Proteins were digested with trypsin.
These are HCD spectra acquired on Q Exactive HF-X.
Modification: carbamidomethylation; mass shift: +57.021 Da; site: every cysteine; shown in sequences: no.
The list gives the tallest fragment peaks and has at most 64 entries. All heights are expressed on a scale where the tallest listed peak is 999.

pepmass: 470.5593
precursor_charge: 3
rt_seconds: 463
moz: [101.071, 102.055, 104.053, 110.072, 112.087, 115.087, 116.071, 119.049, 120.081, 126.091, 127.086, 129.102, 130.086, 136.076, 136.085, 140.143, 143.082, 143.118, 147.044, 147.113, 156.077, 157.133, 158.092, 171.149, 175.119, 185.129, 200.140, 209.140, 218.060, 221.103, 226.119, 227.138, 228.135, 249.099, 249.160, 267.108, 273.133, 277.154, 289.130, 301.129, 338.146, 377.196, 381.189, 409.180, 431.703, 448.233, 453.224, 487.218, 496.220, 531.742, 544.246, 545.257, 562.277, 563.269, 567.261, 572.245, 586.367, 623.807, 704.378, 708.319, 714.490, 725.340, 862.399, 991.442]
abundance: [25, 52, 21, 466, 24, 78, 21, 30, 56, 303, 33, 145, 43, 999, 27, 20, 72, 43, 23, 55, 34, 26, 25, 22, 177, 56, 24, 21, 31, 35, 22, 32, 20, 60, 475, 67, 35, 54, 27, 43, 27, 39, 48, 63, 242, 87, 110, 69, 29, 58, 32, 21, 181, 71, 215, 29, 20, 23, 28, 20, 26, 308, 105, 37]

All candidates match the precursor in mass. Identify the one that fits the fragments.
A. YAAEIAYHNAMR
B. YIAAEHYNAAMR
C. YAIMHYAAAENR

B
b and y ions with a match: 5 for A, 13 for B and 3 for C.

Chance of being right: 99%
Peak identities:
mz,ion
102.055,imm E
104.053,imm M
110.072,imm H
112.087,imm R-NH3
115.087,internal AA-CO
136.076,imm Y
143.082,internal AA
157.133,internal IA-CO
158.092,y1-NH3
175.119,y1
185.129,internal IA
249.099,internal EH-H2O
249.160,a2
267.108,internal EH
273.133,internal HY-CO
277.154,b2
289.130,y2-NH3
301.129,internal HY
338.146,internal AEH
377.196,y3
409.180,internal AAEH
431.703,y7^2
448.233,y4
487.218,y8-H2O^2
496.220,y8^2
531.742,y9^2
544.246,b10-NH3^2
562.277,y5
567.261,y10^2
623.807,y11^2
708.319,y6-NH3
725.340,y6
862.399,y7
991.442,y8